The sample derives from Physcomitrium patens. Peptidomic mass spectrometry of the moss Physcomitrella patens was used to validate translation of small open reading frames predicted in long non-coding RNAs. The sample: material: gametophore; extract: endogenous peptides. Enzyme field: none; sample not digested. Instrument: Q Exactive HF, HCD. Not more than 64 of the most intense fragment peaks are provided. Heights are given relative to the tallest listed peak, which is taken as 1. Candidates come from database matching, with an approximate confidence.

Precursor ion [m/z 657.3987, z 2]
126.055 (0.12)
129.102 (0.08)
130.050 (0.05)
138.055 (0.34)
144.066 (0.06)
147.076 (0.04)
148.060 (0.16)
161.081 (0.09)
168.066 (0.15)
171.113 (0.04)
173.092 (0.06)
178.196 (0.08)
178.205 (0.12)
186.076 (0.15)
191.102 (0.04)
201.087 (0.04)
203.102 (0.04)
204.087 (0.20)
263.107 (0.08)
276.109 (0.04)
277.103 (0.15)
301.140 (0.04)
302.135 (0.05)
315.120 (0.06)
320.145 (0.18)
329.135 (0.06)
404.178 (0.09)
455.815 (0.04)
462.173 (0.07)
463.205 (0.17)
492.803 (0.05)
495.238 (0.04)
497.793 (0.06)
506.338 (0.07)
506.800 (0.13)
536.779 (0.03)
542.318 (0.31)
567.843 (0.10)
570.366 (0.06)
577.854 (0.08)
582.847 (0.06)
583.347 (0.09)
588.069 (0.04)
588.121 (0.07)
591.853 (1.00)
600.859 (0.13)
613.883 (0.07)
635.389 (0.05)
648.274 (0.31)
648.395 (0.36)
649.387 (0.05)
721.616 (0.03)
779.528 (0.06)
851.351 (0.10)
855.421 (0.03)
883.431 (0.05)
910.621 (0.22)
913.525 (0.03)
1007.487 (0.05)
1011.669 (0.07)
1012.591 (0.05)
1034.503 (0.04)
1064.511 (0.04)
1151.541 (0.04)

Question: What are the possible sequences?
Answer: SSQTPKRKVAVL
ID confidence: near certain
Runners-up: nothing close

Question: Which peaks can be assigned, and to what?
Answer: y8+ (910.62), y8++ (455.82), y9+ (1011.67), y9++ (506.34), y10++ (570.37), y11++ (613.88), b4+ (404.18), b8+ (913.53), b9+ (1012.59), b9++ (506.80), b10++ (542.32), b11++ (591.85), b9-H2O++ (497.79), b11-H2O++ (582.85), a2+ (147.08), parent-H2O++ (648.40), internal VA (171.11)

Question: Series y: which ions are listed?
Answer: y8, y9, y10 and y11.

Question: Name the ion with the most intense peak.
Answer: Ion b11++ is the peak at m/z 591.853: the first 11 residues (SSQTPKRKVAV), charge 2+.

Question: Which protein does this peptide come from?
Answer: Malate dehydrogenase (LOC112280991, A0A2K1KPB8), residues 27 to 38.